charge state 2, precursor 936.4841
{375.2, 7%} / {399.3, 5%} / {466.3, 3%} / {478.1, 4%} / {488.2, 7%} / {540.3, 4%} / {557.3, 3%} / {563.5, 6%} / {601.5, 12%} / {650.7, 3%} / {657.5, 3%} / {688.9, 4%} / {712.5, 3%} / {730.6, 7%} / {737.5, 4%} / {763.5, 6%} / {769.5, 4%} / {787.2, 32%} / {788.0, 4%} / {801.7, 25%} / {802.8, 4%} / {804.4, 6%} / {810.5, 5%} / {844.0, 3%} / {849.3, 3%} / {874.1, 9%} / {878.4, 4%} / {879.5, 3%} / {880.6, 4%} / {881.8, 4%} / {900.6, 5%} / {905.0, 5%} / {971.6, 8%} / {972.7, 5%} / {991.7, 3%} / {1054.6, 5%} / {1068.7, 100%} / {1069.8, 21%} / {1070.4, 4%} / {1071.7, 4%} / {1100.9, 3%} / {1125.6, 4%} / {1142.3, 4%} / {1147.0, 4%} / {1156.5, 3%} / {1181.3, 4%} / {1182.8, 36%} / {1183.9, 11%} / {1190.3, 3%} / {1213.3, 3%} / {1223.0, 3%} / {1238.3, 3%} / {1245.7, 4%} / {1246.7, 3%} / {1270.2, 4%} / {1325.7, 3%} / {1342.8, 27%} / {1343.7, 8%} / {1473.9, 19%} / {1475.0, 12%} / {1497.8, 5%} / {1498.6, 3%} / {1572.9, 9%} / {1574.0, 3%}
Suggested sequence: WLVMC[Carbamidomethyl]NPGLAEIIAER, probability 99%
Monoisotopic mass: 1870.9434 Da | Matched intensity: 74% | Bond coverage: 11 of 15 | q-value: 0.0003 | From protein: Glycogen phosphorylase, muscle form (PYGM, P79334) | Residues: 492-507 | Species: Bos taurus | Measured neutral mass: 1870.954 Da
Peak annotations:
375.2 → y3
488.2 → y4
601.5 → y5
730.6 → y6
801.7 → y7
971.6 → y9
1068.7 → y10
1182.8 → y11
1342.8 → y12
1473.9 → y13
737.5 → y13++
1572.9 → y14
787.2 → y14++
399.3 → b3
804.4 → b6
1071.7 → b9
1497.8 → b13
712.5 → y6-H2O
1325.7 → y12-NH3
1054.6 → b9-NH3
1125.6 → b10-NH3
802.8 → y7 M+1
972.7 → y9 M+1
1069.8 → y10 M+1
1183.9 → y11 M+1
1343.7 → y12 M+1
1475.0 → y13 M+1
1574.0 → y14 M+1

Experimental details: The sample material stems from Bos taurus. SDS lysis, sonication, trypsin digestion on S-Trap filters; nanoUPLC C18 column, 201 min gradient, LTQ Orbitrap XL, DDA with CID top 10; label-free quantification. Sample details: material: brain cortex; health: healthy; treatment: adult (7-12 years). Digestion protease: trypsin. Method used for fragmentation: CID. Expect fragment mass errors of up to 0.5 m/z.